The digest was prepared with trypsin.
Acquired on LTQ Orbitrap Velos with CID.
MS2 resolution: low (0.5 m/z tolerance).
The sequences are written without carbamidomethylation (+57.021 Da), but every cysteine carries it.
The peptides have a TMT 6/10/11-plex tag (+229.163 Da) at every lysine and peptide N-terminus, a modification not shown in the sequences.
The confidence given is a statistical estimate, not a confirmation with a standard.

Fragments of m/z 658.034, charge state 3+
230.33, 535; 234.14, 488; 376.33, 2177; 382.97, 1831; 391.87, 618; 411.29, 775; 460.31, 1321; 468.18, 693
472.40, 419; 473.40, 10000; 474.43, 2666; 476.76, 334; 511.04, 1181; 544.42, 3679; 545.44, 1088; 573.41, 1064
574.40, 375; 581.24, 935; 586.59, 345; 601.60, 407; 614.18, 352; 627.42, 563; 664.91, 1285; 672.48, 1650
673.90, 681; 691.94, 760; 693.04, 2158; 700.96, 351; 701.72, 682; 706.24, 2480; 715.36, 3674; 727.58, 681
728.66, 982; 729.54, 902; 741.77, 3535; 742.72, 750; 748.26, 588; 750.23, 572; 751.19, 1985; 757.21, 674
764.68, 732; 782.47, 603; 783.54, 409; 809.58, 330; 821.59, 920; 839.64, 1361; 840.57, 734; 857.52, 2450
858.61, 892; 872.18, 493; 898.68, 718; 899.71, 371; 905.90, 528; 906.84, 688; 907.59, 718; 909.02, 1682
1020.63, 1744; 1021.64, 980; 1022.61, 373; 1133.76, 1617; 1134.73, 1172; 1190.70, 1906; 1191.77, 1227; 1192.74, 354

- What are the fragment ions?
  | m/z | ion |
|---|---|
| 376.33 | y1 +K |
| 473.40 | y2 +P |
| 544.42 | y3 +A |
| 782.47 | y5 +HT |
| 391.87 | y5²⁺ |
| 839.64 | y6 +G |
| 757.21 | y12²⁺ |
| 460.31 | b2 +DD |
| 573.41 | b3 +L |
| 672.48 | b4 +V |
| 857.52 | b6 +GQ |
| 1020.63 | b7 +Y |
| 511.04 | b7²⁺ |
| 1133.76 | b8 +I |
| 1190.70 | b9 +G |
| 715.36 | b11²⁺ +HT |
| 627.42 | y4-H2O |
| 821.59 | y6-H2O |
| 474.43 | y2 M+1 |
| 574.40 | b3 M+1 |
| 858.61 | b6 M+1 |
| 1021.64 | b7 M+1 |
| 1134.73 | b8 M+1 |
| 1191.77 | b9 M+1 |

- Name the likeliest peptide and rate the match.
  #1 DDLVGQYIGHTAPK: 99%

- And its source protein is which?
  Putative rubisco expression protein CfxQ (cfxQ, A0A0K1IK19), residues 103 to 116.

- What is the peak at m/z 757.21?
  m/z 757.21 is assigned as y12²⁺, that is, the last 12 residues (LVGQYIGHTAPK), charge 2+.